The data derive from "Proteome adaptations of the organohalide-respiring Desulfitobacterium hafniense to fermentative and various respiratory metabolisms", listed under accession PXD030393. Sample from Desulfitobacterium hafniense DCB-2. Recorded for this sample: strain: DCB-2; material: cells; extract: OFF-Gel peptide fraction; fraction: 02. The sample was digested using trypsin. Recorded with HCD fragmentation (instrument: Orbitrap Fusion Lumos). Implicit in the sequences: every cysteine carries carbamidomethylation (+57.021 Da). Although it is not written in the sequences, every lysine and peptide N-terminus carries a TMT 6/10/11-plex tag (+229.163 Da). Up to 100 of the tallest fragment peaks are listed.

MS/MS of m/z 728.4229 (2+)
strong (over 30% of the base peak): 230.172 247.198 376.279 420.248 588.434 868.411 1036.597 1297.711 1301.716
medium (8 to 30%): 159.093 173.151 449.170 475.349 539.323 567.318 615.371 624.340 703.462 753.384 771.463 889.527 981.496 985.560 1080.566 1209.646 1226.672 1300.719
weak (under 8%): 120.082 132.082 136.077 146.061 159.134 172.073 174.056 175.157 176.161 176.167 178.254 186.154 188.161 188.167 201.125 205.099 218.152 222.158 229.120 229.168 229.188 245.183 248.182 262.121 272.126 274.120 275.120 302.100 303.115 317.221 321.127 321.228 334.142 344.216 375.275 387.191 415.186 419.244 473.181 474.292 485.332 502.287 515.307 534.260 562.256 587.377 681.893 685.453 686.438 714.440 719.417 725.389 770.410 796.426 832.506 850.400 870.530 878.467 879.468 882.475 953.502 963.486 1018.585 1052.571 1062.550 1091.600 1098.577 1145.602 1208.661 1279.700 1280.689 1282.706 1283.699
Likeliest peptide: W[+3.9949]FGEDIVK, probability 90%
Chemical formula: C63[13C]8H108N12[15N]2O18; Calculated monoisotopic mass: 1454.8175 Da; Precursor mass error: +9.4 ppm; Cleavages seen: 7 of 7; From protein: Extracellular solute-binding protein family 3 (Dhaf_4550, B8FWQ3); Protein positions: 267-274; Taxon: Desulfitobacterium hafniense; Neutral mass: 1454.831 Da
Ion assignments: 120.082: F immonium, 159.093: W immonium, 201.125: DI-CO internal, 205.099: FG internal, 229.120: DI internal, 230.172: tag ion, 302.100: GED internal, 334.142: FGE internal, 376.279: y1, 415.186: GEDI internal, 420.248: b1, 449.170: FGED internal, 475.349: y2, 539.323: a2, 567.318: b2, 588.434: y3, 624.340: b3, 685.453: y4-H2O, 686.438: y4-NH3, 703.462: y4, 719.417: precursor-H2O++, 725.389: a4, 753.384: b4, 832.506: y5, 850.400: b5-H2O, 868.411: b5, 889.527: y6, 953.502: a6, 963.486: b6-H2O, 981.496: b6, 1018.585: y7-H2O, 1036.597: y7, 1052.571: a7, 1062.550: b7-H2O, 1080.566: b7